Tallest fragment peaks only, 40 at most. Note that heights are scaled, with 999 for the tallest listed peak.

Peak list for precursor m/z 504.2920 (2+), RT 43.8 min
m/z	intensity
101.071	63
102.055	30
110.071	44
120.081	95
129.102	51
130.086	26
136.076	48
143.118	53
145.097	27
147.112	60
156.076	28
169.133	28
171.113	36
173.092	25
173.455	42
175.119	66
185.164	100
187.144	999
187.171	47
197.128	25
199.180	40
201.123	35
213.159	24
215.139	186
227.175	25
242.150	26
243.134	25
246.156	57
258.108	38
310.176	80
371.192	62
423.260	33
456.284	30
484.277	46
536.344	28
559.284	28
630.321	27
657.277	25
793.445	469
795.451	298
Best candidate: TLGAELLYK
Confidence in the match: near certain, 99%
Formula: C47H78N10O14; Error: -0.4 ppm; Explained intensity: 67%; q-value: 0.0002; Protein's organism: Escherichia coli; Measured neutral mass: 1006.569 Da; Stretches of unproven order: T1-L2, G3-E5
Fragment assignments:
147.112 y(1)
310.176 y(2)
423.260 y(3)
536.344 y(4)
793.445 y(7)
215.139 b(2)
129.102 y(1)-H2O
130.086 y(1)-NH3
197.128 b(2)-H2O
187.144 a(2)
143.118 internal LG-CO
171.113 internal LG
199.180 internal LL-CO
227.175 internal LL
242.150 internal LGA
243.134 internal EL
258.108 internal GAE
371.192 internal LGAE
102.055 imm. E
136.076 imm. Y

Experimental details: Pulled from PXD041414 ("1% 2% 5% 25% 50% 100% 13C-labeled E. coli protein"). Sample: Escherichia coli. Conditions of this sample: material: cells; medium: M9 minimal medium with glucose; extract: TCA-acetone protein extract, FASP tryptic digest; treatment: 13C-glucose labelling; dose: 5% 13C atom abundance. Proteins were subjected to digestion with trypsin. Fragment spectra were generated by HCD and measured on Orbitrap Fusion.